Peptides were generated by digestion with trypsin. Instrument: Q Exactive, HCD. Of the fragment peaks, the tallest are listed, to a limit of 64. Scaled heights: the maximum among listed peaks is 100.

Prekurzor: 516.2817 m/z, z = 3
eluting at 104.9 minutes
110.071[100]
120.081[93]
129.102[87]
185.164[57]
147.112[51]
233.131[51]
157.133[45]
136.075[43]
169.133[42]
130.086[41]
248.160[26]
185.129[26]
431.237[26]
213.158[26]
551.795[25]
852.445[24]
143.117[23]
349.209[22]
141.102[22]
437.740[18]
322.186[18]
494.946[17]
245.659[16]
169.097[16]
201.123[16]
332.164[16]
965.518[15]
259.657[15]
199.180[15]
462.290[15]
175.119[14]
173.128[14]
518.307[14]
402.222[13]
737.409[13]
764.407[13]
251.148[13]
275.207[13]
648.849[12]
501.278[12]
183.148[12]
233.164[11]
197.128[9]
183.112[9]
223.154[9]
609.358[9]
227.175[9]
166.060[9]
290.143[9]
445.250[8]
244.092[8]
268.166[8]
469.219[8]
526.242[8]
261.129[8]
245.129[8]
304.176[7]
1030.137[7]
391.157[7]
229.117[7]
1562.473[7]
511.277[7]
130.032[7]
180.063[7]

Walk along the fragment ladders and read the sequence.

Since the precursor at m/z 516.2817 has charge 3+, its neutral mass is 1545.823 Da.

y ladder, read from the C-terminal end, beginning with water plus a proton (19.018):
y1 147.112: +128.094 = K
y2 248.160: +101.048 = T
y3 349.209: +101.049 = T
y4 462.290: +113.081 = L/I
y5 609.358: +147.068 = F
y? 737.409: +128.051 = perhaps Q, or A + G (order unknown)
y? 852.445: +115.036 = D
y? 965.518: +113.073 = L/I
Spacing between the final y ion and MH+: 581.31 = a stretch of undetermined residues

The b ladder begins at 1.007 (a proton) and is read from the N-terminus:
b2 261.129: +260.122 = perhaps L/I + M(+15.99), or P + Y (order unknown)
b3 332.164: +71.035 = A
b4 445.250: +113.086 = L/I

The complement of y 965.518 lies 137.07 from b 445.250: H

The steps fix {260.122}ALHLD{128.051}FLTTK, where a mass stands for residues that they leave open. I and L are not distinguished.

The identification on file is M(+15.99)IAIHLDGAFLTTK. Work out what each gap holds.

The gap of 260.122 is M(+15.99)I, calculated 260.119.
The gap of 128.051 is GA, calculated 128.059.
Its calculated mass is 1545.823 Da, and the precursor gives 1545.823.

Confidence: very strong
Fragment annotation:
- 147.112: y1
- 248.160: y2
- 349.209: y3
- 462.290: y4
- 609.358: y5
- 737.409: y7
- 852.445: y8
- 965.518: y9
- 551.795: y10(2+)
- 261.129: b2
- 332.164: b3
- 445.250: b4
- 129.102: y1-H2O
- 130.086: y1-NH3
- 197.128: b2-CH4SO
- 268.166: b3-CH4SO
- 518.307: b5-CH4SO
- 233.131: a2
- 494.946: prec-CH4SO(3+)
- 244.092: internal DGA
- 322.186: internal AIH
- 391.157: internal DGAF
- 110.071: imm(H)
- 120.081: imm(F)